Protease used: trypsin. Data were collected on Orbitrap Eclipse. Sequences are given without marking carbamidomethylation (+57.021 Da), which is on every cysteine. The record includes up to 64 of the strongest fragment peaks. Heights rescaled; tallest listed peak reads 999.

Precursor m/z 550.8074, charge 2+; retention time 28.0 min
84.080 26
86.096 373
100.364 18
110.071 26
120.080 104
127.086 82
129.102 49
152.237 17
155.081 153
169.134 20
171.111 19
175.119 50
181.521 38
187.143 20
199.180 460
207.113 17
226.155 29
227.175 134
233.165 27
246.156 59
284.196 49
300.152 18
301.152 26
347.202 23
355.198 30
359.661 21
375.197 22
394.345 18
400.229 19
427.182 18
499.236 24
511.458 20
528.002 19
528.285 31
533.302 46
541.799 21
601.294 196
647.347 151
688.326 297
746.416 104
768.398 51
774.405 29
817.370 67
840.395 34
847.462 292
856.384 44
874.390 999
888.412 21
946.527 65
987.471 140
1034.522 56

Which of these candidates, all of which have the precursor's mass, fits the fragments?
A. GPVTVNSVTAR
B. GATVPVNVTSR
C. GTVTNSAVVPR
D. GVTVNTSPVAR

GPVTVNSVTAR, listed as A.

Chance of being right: 99%
Peak labels:
mz,ion
175.119,y1
246.156,y2
347.202,y3
533.302,y5
647.347,y6
746.416,y7
847.462,y8
946.527,y9
155.081,b2
355.198,b4
127.086,a2
226.155,a3
541.799,parent-H2O 2+
301.152,internal VNS
Further peaks fit a co-eluting peptide: LLGESPEEAR, 2+, precursor 550.78. Ions: b2 227.175, b3 284.196, y3 375.197, y5 601.294, y6 688.326, y7 817.370, y8 874.390, y9 987.471